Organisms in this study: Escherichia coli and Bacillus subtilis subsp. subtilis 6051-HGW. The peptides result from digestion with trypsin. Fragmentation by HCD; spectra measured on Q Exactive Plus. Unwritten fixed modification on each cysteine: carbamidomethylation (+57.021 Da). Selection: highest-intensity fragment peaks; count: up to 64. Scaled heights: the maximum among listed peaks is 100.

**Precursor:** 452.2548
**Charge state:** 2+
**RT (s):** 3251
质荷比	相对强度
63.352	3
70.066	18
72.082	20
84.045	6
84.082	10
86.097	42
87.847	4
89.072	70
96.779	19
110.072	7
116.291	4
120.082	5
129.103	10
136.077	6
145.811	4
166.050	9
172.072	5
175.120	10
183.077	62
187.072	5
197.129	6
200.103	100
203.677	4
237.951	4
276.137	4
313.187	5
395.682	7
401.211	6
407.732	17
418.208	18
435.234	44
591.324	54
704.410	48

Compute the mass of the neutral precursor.
The m/z less the proton mass (1.00728), all multiplied by 2, is 902.495 Da.

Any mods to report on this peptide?
Negative.

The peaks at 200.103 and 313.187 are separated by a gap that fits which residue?
Gap: 113.084 | Match: leucine or isoleucine (L/I) | Residue mass: 113.084

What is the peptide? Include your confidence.
AQLGVPYR
P(correct): 99%

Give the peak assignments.
b2 at 200.103; b2-NH3 at 183.077; y5 at 591.324; y6 at 704.410; y3 at 435.234; imm L/I at 86.097; imm V at 72.082; y3-NH3 at 418.208; imm P at 70.066; y1 at 175.120; VP internal at 197.129; imm Y at 136.077; imm Q-NH3 at 84.045; b3 at 313.187

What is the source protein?
Peptidoglycan endopeptidase LytF (lytF, O07532, Bacillus subtilis), residues 382 to 389.

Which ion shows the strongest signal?
The identity of the m/z 200.103 peak is b2: the first 2 residues (AQ), charge 1+.

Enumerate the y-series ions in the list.
y1, y3, y5 and y6.